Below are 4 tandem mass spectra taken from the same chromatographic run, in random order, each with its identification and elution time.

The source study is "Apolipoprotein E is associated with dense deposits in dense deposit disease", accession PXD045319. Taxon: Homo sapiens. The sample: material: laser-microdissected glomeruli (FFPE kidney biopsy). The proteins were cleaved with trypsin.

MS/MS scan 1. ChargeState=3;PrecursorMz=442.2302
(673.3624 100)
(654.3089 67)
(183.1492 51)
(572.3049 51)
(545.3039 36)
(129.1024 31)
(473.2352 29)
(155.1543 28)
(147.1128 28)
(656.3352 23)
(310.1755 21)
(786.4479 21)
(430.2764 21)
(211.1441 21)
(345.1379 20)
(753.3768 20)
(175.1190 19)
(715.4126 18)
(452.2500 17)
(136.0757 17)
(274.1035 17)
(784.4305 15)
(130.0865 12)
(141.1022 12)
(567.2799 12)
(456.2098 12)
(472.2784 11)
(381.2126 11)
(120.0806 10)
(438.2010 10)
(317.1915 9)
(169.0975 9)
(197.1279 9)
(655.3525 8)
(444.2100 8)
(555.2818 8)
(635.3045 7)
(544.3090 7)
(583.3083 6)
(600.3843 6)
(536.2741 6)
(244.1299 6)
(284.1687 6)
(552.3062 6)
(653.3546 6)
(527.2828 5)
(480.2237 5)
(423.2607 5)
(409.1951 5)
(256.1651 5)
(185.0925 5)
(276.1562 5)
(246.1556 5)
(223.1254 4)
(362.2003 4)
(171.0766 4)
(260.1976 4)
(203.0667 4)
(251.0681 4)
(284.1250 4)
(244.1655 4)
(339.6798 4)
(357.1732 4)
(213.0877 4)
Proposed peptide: KN(deam)TQVVSDAAYK
Assignment confidence: 98%
Peak labels:
y1-H2O: 129.1024
y1-NH3: 130.0865
Imm-Y: 136.0757
y1: 147.1128
b2: 244.1299
internal-SDA: 274.1035
y2: 310.1755
internal-N(deam)TQ: 345.1379
y3: 381.2126
internal-N(deam)TQV: 444.2100
y4: 452.2500
b4-NH3: 456.2098
b4: 473.2352
a5: 544.3090
b5-NH3: 555.2818
y5: 567.2799
b5: 572.3049
y6: 654.3089
y7: 753.3768
Eluted at 15.2 min

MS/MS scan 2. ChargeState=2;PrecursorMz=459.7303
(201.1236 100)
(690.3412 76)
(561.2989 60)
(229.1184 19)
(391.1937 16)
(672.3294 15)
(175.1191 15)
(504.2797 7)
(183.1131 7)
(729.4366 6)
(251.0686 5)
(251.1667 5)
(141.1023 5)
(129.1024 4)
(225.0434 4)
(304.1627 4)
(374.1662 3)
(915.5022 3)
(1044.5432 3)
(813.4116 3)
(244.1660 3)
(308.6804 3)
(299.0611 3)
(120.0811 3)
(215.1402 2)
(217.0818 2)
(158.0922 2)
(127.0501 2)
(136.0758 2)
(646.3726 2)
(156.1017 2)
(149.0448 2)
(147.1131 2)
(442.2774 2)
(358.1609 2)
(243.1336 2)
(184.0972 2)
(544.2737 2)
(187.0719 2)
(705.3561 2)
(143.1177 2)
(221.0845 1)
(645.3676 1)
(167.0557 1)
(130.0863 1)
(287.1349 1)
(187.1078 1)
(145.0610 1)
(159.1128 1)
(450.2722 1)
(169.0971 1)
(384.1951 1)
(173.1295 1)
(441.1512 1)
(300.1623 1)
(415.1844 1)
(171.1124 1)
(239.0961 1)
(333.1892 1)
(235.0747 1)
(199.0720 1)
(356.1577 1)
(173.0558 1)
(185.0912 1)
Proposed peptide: DLEGLSQ(deam)R
Assignment confidence: 99%
Peak labels:
internal-GL-CO: 143.1177
y1-NH3: 158.0922
internal-GL: 171.1124
y1: 175.1191
internal-EG: 187.0719
internal-SQ(deam)-H2O: 199.0720
a2: 201.1236
internal-LE-CO: 215.1402
internal-SQ(deam): 217.0818
b2: 229.1184
internal-LE: 243.1336
y2-NH3: 287.1349
y2: 304.1627
b3: 358.1609
y3-NH3: 374.1662
y3: 391.1937
b4: 415.1844
y4: 504.2797
y5-NH3: 544.2737
y5: 561.2989
y6-H2O: 672.3294
y6: 690.3412
Eluted at 22.9 min

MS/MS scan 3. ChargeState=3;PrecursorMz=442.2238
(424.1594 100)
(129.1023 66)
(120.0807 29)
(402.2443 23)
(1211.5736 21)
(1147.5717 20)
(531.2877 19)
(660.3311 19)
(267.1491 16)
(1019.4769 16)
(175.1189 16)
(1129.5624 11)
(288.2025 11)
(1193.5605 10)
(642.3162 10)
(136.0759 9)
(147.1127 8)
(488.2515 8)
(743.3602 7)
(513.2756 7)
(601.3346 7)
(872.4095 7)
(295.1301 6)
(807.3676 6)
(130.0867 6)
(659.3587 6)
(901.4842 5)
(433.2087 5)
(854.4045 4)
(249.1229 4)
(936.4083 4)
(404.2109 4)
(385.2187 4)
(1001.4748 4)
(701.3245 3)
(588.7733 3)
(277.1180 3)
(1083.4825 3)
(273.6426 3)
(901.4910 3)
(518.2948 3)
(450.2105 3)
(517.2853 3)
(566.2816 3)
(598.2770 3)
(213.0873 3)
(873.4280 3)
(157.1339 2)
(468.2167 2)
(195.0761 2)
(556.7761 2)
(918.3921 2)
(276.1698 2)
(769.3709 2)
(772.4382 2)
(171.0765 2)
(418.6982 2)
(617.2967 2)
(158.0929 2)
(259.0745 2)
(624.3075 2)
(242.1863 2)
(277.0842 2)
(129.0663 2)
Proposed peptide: IKFEM(ox)EQ(deam)NLR
Assignment confidence: 99%
Peak labels:
Imm-F: 120.0807
y1-NH3: 158.0929
y1: 175.1189
b2: 242.1863
y2: 288.2025
y3-NH3: 385.2187
y3: 402.2443
y4-H2O: 513.2756
b4: 518.2948
y4: 531.2877
b5-CH4SO: 601.3346
y5-H2O: 642.3162
y5: 660.3311
y6: 807.3676
y7-CH4SO: 872.4095
y7-H2O: 918.3921
y7: 936.4083
y8-CH4SO: 1019.4769
y8: 1083.4825
y9-CH4SO: 1147.5717
y9-H2O: 1193.5605
y9: 1211.5736
Eluted at 25.1 min

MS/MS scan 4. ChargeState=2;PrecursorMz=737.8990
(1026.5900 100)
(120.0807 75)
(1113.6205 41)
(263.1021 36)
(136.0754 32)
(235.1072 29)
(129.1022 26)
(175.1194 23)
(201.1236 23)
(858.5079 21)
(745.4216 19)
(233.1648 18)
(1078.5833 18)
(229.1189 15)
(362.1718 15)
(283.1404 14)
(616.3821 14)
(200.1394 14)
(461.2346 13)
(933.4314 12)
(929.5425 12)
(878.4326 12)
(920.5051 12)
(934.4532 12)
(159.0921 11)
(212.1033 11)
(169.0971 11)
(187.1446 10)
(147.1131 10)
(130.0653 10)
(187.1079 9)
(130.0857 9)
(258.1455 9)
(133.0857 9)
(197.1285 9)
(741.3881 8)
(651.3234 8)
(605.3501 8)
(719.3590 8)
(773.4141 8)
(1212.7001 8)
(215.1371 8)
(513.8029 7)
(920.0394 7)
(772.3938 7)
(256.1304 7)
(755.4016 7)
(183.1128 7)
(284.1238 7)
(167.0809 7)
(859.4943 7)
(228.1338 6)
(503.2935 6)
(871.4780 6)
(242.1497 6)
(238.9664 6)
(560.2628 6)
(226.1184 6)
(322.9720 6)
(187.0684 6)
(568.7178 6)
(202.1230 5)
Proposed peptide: DFVSPALELSGALR
Assignment confidence: 99%
Peak labels:
Imm-F: 120.0807
internal-PA: 169.0971
y1: 175.1194
internal-LS-H2O: 183.1128
internal-VS: 187.1079
internal-LS: 201.1236
a2: 235.1072
internal-GAL: 242.1497
internal-SPA: 256.1304
internal-LSG: 258.1455
b2: 263.1021
b3: 362.1718
y5: 503.2935
y10^2+: 513.8029
y6: 616.3821
y7: 745.4216
y8: 858.5079
y9: 929.5425
y10: 1026.5900
y11: 1113.6205
y12: 1212.7001
Eluted at 67.1 min